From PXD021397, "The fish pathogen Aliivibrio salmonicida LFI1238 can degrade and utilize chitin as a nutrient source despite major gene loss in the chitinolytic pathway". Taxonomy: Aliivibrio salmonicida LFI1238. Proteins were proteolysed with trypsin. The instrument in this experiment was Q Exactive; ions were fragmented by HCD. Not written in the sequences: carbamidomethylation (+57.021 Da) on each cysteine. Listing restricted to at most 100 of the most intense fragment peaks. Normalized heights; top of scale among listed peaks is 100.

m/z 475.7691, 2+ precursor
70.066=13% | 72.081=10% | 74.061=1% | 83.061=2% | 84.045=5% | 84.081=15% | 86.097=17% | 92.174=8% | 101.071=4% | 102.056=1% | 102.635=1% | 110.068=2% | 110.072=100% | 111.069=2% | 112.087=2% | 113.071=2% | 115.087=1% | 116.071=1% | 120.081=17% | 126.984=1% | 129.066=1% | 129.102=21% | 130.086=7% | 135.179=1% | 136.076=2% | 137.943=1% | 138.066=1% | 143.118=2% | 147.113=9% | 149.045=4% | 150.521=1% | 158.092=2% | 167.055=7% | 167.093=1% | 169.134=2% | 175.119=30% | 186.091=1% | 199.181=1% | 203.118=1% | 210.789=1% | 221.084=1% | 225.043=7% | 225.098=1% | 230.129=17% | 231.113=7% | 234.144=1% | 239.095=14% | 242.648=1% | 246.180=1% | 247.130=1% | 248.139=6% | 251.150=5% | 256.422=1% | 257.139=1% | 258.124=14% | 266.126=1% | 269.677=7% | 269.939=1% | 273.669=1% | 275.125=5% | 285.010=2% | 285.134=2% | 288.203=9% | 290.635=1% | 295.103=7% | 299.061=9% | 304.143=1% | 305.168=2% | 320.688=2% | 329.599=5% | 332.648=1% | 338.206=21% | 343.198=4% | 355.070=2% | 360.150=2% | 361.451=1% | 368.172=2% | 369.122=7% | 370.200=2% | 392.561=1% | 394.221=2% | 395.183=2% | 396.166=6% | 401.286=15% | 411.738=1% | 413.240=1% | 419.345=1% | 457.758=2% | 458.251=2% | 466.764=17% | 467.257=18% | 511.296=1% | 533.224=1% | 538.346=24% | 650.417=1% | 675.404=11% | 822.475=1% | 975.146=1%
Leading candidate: QFHHLIR
Probability correct: 99%
Other candidates: nothing close
Mods: none
Formula: C44H67N15O9
Calculated monoisotopic mass: 949.5246 Da
Error: -1.0 ppm
Matched intensity: 59%
Bond coverage: 6 of 6
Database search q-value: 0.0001
Species: Aliivibrio salmonicida
Order not shown by the fragments: none
Fragment matches: 84.045 [imm. Q-NH3] | 86.097 [imm. L/I] | 101.071 [a1] | 110.072 [imm. H] | 112.087 [imm. R-NH3] | 120.081 [imm. F] | 158.092 [y1-NH3] | 175.119 [y1] | 247.130 [int. HH-CO] | 248.139 [a2] | 251.150 [int. HL] | 257.139 [int. FH-CO] | 258.124 [b2-H2O] | 269.677 [y4++] | 275.125 [int. HH] | 285.134 [int. FH] | 288.203 [y2] | 338.206 [y5++] | 395.183 [b3-H2O] | 396.166 [b3-NH3] | 401.286 [y3] | 411.738 [y6++] | 466.764 [precursor-H2O++] | 467.257 [precursor-NH3++] | 533.224 [b4-NH3] | 538.346 [y4] | 675.404 [y5] | 822.475 [y6]